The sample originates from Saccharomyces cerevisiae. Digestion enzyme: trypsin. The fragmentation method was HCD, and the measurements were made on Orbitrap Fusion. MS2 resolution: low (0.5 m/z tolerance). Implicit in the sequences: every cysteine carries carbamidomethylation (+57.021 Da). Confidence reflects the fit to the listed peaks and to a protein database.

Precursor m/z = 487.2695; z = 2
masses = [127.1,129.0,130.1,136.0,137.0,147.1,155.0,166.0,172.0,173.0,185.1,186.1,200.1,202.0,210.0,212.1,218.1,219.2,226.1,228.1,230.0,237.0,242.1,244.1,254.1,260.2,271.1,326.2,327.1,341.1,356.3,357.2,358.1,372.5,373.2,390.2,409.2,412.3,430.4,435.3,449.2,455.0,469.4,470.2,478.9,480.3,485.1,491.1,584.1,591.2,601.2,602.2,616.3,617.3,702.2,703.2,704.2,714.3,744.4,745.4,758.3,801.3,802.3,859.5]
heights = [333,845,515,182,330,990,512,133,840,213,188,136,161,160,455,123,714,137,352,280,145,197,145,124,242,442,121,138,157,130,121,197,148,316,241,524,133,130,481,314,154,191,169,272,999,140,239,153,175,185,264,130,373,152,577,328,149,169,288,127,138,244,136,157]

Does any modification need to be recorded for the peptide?
Modifications to report: none.

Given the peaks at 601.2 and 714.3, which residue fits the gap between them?
With a residue mass of 113.1, leucine or isoleucine (L/I) matches the gap of 113.1.

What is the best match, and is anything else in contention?
NDKNELLK (0.99)

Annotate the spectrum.
147.1: y1
260.2: y2
373.2: y3
616.3: y5
744.4: y6
859.5: y7
430.4: y7++
230.0: b2
601.2: b5
714.3: b6
129.0: y1-H2O
242.1: y2-H2O
356.3: y3-NH3
212.1: b2-H2O
341.1: b3-NH3
202.0: a2
602.2: b5 M+1
617.3: y5 M+1
745.4: y6 M+1

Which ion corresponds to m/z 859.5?
That peak, m/z 859.5, is y7: the last 7 residues (DKNELLK), charge 1+.

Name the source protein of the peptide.
T-complex protein 1 subunit theta (CCT8, P47079), residues 154 to 161.

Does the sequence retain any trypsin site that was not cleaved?
Number missed: 1, directly after K3.

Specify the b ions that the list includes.
b2, b5 and b6.